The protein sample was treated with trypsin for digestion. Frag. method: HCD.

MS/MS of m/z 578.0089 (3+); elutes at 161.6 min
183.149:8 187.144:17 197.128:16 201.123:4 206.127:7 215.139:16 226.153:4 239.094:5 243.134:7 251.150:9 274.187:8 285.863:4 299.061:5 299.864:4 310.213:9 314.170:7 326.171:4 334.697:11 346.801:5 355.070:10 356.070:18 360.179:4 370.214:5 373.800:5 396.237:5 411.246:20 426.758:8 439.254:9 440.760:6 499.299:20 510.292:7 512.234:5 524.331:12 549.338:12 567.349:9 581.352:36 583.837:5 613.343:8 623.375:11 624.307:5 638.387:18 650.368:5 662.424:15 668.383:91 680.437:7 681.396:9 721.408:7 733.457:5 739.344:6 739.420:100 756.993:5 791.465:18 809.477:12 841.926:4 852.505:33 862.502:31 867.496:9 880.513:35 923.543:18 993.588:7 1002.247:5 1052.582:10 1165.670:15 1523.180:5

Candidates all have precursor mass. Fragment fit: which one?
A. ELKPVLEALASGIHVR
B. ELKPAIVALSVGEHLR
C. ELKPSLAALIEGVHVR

Choice A (ELKPVLEALASGIHVR).

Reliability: very high, 99%
Peaks accounted for:
* 739.420 = y7
* 668.383 = y6
* 581.352 = y5
* 880.513 = b8
* 852.505 = y8
* 862.502 = b8-H2O
* 411.246 = y3
* 791.465 = b7-H2O
* 923.543 = y9
* 197.128 = internal PV
* 215.139 = a2
* 662.424 = b6-H2O
* 1165.670 = y11
* 809.477 = b7
* 549.338 = b5-H2O
* 524.331 = y4
* 623.375 = internal PVLEAL
* 334.697 = y6^2+
* 1052.582 = y10
* 310.213 = internal PVL
* 681.396 = y13^2+
* 251.150 = internal IH
* 567.349 = b5
* 439.254 = internal PVLE
* 426.758 = y8^2+
* 274.187 = y2
* 680.437 = b6
* 721.408 = y7-H2O
* 243.134 = b2
* 510.292 = internal PVLEA
* 206.127 = y3^2+
* 314.170 = internal LEA
* 440.760 = b8^2+
* 650.368 = y6-H2O
* 370.214 = y7^2+
* 396.237 = b7-H2O^2+